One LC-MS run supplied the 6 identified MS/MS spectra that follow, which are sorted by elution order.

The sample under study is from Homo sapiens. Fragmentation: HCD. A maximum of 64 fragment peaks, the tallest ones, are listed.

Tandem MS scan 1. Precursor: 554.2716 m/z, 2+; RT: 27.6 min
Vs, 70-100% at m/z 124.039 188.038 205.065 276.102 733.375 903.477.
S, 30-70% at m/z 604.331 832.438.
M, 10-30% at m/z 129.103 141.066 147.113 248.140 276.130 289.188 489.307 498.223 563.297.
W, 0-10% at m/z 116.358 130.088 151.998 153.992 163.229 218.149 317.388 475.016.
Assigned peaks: y(1)-H2O+ = 129.103 | y(1)-NH3+ = 130.088 | b(2)-CH4SO+ = 141.066 | y(1)+ = 147.113 | b(2)+ = 205.065 | y(2)+ = 218.149 | b(3)+ = 276.102 | y(3)+ = 289.188 | y(5)+ = 489.307 | y(6)+ = 604.331 | y(7)+ = 733.375 | y(8)+ = 832.438 | y(9)+ = 903.477
Candidate: GM[Oxidation]AVEDTVAAK (0.99)

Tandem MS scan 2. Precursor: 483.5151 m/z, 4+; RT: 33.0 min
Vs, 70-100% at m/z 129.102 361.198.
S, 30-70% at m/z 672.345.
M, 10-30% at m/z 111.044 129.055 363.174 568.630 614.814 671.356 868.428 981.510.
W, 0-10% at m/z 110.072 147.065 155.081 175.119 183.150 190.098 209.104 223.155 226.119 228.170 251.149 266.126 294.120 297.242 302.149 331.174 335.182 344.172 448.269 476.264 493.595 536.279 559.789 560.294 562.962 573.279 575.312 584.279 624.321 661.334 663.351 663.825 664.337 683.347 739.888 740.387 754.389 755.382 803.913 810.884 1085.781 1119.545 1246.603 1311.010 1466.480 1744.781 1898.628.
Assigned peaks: immonium H = 110.072 | y(1)+ = 175.119 | internal PGA = 226.119 | b(2)+ = 228.170 | internal GAH = 266.126 | y(2)-NH3+ = 344.172 | y(2)+ = 361.198 | internal PGAHI = 476.264 | y(13)+++ = 493.595 | y(15)+++ = 536.279 | y(16)+++ = 568.630 | y(4)+ = 573.279 | y(11)++ = 614.814 | y(12)++ = 671.356 | y(13)++ = 739.888 | y(15)++ = 803.913
Candidate: VKPGAHINAVGASRPDWR (0.90)

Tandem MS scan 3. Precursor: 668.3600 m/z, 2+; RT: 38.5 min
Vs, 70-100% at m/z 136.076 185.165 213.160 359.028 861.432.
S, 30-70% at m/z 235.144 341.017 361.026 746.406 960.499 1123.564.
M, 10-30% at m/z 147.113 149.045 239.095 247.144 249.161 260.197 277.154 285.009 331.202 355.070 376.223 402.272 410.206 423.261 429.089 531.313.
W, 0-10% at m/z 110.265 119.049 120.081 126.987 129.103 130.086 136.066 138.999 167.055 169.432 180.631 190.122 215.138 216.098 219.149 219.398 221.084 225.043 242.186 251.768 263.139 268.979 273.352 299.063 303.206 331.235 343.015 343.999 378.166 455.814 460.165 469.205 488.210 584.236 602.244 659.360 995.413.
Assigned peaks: y(1)-H2O+ = 129.103 | y(1)-NH3+ = 130.086 | immonium Y = 136.076 | y(1)+ = 147.113 | a(2)+ = 185.165 | b(2)+ = 213.160 | internal SQ = 216.098 | internal YV-CO = 235.144 | y(2)-H2O+ = 242.186 | internal LY-CO = 249.161 | y(2)+ = 260.197 | internal YV = 263.139 | internal LY = 277.154 | y(3)+ = 331.235 | b(3)+ = 376.223 | internal YVD = 378.166 | y(4)+ = 402.272 | internal DSQE = 460.165 | y(5)+ = 531.313 | y(7)+ = 746.406 | y(8)+ = 861.432 | y(9)+ = 960.499 | y(10)+ = 1123.564
Candidate: VLYVDSQEAALK (0.99)

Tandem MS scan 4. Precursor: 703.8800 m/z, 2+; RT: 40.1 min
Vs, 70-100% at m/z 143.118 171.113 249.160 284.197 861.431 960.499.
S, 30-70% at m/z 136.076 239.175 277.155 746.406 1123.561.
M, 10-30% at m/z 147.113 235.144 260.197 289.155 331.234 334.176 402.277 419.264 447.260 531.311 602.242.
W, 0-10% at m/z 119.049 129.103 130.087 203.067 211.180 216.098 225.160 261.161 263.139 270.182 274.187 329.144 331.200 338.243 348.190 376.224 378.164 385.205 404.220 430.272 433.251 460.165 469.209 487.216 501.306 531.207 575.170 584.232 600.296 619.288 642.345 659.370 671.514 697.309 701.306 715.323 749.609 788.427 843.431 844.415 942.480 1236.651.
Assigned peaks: y(1)-H2O+ = 129.103 | y(1)-NH3+ = 130.087 | immonium Y = 136.076 | a(2)+ = 143.118 | y(1)+ = 147.113 | b(2)+ = 171.113 | internal DS = 203.067 | internal SQ = 216.098 | internal YV-CO = 235.144 | internal LY-CO = 249.160 | y(2)+ = 260.197 | internal YV = 263.139 | internal LY = 277.155 | b(3)+ = 284.197 | internal QEA = 329.144 | y(3)+ = 331.234 | internal VLY = 376.224 | internal YVD = 378.164 | a(4)+ = 419.264 | b(4)+ = 447.260 | internal DSQE = 460.165 | y(5)+ = 531.311 | y(6)-NH3+ = 642.345 | y(6)+ = 659.370 | y(7)+ = 746.406 | y(8)+ = 861.431 | y(9)-H2O+ = 942.480 | y(9)+ = 960.499 | y(10)+ = 1123.561 | y(11)+ = 1236.651
Candidate: AVLYVDSQEAALK (0.99)

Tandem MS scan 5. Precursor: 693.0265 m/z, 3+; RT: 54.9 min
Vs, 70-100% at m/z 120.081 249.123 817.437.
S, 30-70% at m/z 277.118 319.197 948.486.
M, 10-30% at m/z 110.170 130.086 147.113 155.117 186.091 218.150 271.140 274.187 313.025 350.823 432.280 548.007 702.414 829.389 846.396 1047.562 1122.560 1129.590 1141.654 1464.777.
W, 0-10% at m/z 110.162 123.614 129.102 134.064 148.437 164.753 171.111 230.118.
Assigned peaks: immonium F = 120.081 | y(1)-H2O+ = 129.102 | y(1)-NH3+ = 130.086 | y(1)+ = 147.113 | internal AV = 171.111 | y(2)+ = 218.150 | a(2)+ = 249.123 | internal GNV = 271.140 | b(2)+ = 277.118 | y(3)+ = 319.197 | y(4)+ = 432.280 | y(7)+ = 702.414 | y(8)+ = 817.437 | b(8)+ = 846.396 | y(9)+ = 948.486 | y(10)+ = 1047.562 | b(11)+ = 1129.590
Candidate: FEPSNGTLLAVMDGNVITAK (0.99)

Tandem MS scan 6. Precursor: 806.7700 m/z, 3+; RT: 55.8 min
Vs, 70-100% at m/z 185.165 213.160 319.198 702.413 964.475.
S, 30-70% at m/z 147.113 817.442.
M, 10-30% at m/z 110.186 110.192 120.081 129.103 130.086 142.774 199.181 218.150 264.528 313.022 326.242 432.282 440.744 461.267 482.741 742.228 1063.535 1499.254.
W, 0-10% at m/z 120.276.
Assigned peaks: immonium F = 120.081 | y(1)-H2O+ = 129.103 | y(1)-NH3+ = 130.086 | y(1)+ = 147.113 | a(2)+ = 185.165 | b(2)+ = 213.160 | y(2)+ = 218.150 | y(3)+ = 319.198 | b(3)+ = 326.242 | y(4)+ = 432.282 | y(9)++ = 482.741 | y(7)+ = 702.413 | y(8)+ = 817.442 | y(9)+ = 964.475 | y(10)+ = 1063.535
Candidate: VLLFEPSNGTLLAVM[Oxidation]DGNVITAK (0.90)